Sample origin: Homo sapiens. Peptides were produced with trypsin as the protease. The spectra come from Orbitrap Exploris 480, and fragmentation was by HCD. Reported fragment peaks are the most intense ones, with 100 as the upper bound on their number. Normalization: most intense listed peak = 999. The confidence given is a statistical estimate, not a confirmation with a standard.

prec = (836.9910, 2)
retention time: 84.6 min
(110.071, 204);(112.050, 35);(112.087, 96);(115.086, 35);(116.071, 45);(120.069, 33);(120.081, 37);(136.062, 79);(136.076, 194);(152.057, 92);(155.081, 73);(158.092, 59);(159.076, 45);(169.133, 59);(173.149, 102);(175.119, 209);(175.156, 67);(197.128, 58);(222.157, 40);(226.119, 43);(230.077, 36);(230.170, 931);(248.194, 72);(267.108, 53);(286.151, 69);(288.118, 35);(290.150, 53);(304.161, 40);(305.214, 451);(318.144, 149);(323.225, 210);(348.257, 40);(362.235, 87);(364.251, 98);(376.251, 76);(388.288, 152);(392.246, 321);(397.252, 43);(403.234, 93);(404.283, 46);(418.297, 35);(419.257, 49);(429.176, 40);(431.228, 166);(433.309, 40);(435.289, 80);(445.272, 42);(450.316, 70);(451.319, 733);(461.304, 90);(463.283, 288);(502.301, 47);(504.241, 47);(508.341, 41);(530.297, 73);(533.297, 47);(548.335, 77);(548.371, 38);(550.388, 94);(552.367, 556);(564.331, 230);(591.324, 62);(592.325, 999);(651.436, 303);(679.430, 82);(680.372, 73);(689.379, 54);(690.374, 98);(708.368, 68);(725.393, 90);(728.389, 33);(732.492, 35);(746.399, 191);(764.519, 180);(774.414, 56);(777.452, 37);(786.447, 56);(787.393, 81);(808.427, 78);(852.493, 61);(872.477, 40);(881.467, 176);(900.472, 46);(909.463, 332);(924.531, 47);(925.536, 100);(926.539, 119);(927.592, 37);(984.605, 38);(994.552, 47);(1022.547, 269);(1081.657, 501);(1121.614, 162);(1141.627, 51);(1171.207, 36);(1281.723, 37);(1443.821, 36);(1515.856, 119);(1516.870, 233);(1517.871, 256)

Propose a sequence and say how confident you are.
[TMTpro]-SAEPGYLVTK[TMTpro]
Est. probability: 0.99
Competing matches: nothing close

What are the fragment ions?
136.08: imm. Y, 155.08: internal PG, 305.21: cleaved tag, 318.14: internal PGY, 364.25: a1, 392.25: b1, 431.23: internal PGYL, 433.31: y1-H2O, 435.29: a2, 445.27: b2-H2O, 451.32: y1, 463.28: b2, 530.30: internal PGYLV, 552.37: y2, 564.33: a3, 592.33: b3, 651.44: y3, 689.38: b4, 728.39: b5-H2O, 746.40: b5, 764.52: y4, 881.47: a6, 909.46: b6, 984.61: y6, 994.55: a7, 1022.55: b7, 1081.66: y7, 1121.61: b8

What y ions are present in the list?
y1, y2, y3, y4, y6 and y7.

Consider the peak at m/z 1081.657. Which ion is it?
m/z 1081.657: y7, the last 7 residues (PGYLVTK), charge 1+.

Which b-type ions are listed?
b1, b2, b3, b4, b5, b6, b7 and b8.